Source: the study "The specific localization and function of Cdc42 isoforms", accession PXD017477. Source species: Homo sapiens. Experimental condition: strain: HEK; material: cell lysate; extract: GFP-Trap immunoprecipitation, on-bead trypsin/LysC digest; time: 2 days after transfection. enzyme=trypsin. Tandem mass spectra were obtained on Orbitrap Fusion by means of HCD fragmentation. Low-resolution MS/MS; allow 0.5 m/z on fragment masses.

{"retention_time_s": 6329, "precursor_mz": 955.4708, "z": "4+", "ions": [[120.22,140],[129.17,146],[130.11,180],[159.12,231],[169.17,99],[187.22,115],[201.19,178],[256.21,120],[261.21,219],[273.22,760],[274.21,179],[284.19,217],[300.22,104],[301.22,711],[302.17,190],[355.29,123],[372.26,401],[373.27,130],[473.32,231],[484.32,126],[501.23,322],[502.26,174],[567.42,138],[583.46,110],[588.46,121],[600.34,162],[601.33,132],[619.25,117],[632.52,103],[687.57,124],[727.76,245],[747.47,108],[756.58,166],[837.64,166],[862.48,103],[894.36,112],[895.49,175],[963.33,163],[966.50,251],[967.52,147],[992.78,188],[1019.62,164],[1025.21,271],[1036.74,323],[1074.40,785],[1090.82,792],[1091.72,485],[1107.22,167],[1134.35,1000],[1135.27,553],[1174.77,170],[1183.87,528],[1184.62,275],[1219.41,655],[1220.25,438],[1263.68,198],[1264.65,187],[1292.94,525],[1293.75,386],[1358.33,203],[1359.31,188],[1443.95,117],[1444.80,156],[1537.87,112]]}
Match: NWAEVFGEGNMFAVSPVSTFQKEPHGWVVDLVNK, 99%
Modified residues: none; Molecular formula: C176H256N44O50S; Theoretical neutral mass: 3817.8563 Da; Precursor mass error: -0.6 ppm; Share of listed intensity explained: 58%; Backbone bonds with an ion: 18 of 33; Order not fixed by the main ion series: N1-W2, G7-E8, G9-N10, P16-V17, S18-E23, P24-V28, L31-V32, N33-K34
Assignments: imm. F (120.22), y1-H2O (129.17), y1-NH3 (130.11), imm. W (159.12), y2 (261.21), a2 (273.22), b2-NH3 (284.19), b2 (301.22), b3 (372.26), b3 iso1 (373.27), y4 (473.32), b4 (501.23), y5 (588.46), b5 (600.34), y11++ (632.52), y6 (687.57), b6 (747.47), y20+++ (756.58), y23+++ (862.48), y17++ (992.78), y28+++ (1025.21), y19++ (1090.82), y30+++ (1107.22), y20++ (1134.35), y21-H2O++ (1174.77), y21++ (1183.87), y22++ (1219.41), y11 (1263.68), y11 iso1 (1264.65), y23++ (1292.94), y24++ (1358.33), y26++ (1443.95)